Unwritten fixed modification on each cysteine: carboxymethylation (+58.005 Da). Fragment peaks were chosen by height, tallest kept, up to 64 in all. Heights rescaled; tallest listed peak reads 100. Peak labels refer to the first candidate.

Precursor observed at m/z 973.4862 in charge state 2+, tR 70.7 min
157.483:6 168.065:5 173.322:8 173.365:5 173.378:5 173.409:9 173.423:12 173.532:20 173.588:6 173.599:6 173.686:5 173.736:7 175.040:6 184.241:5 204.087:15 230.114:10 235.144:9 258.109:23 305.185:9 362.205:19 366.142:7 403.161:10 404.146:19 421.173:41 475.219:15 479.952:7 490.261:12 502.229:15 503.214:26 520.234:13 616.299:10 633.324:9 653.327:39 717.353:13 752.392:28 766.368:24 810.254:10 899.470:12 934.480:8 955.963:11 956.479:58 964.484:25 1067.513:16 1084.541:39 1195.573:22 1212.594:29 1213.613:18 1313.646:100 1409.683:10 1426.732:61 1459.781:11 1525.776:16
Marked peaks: y3 = 305.185; y4 = 362.205; y5 = 490.261; y6 = 653.327; y7 = 752.392; y8 = 899.470; y9 = 956.479; y10 = 1084.541; y11 = 1212.594; y12 = 1313.646; y13 = 1426.732; y14 = 1525.776; b2 = 258.109; b3 = 421.173; b4 = 520.234; b5 = 633.324; y10-NH3 = 1067.513; y11-NH3 = 1195.573; y13-NH3 = 1409.683; b3-H2O = 403.161; b3-NH3 = 404.146; b4-H2O = 502.229; b4-NH3 = 503.214; b5-NH3 = 616.299; b6-NH3 = 717.353; a2 = 230.114; precursor-H2O++ = 964.484
Plausible peptides:
1) QEYVLTQQGFVYQGSAK, probability 99%
Formula: C88H132N22O28 | Intensity explained: 74% | Cleavages seen: 13 of 16

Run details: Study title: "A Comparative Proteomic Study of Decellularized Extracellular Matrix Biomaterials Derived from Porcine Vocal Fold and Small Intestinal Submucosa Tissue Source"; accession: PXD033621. The sample was taken from Sus scrofa. Protein digestion was performed with trypsin. Spectra from Orbitrap Fusion.